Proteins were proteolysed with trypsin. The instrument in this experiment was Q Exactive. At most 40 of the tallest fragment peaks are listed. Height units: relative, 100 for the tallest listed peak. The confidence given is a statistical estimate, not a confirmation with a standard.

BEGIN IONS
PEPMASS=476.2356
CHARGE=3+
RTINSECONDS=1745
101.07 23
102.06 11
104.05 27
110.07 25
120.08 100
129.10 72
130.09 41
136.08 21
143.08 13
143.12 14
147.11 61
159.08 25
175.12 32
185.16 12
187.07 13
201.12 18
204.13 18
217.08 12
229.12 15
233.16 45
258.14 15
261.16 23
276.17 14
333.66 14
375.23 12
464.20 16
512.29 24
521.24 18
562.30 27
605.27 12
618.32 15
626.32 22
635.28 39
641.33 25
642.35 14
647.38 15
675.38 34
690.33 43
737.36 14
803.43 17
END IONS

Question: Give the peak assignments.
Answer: 175.12 y1, 276.17 y2, 375.23 y3, 512.29 y4, 641.33 y5, 229.12 b2, 201.12 a2, 102.06 imm E, 110.07 imm H

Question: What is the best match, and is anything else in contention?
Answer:
  IDESNNLEHVTR (99%)

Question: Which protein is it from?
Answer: Pleckstrin homology domain containing, family O member 2 (plekho2, A0A671UB53), residues 132 to 143.

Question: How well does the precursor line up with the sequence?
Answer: With a calculated m/z of 476.2355, the error comes to +0.1 ppm.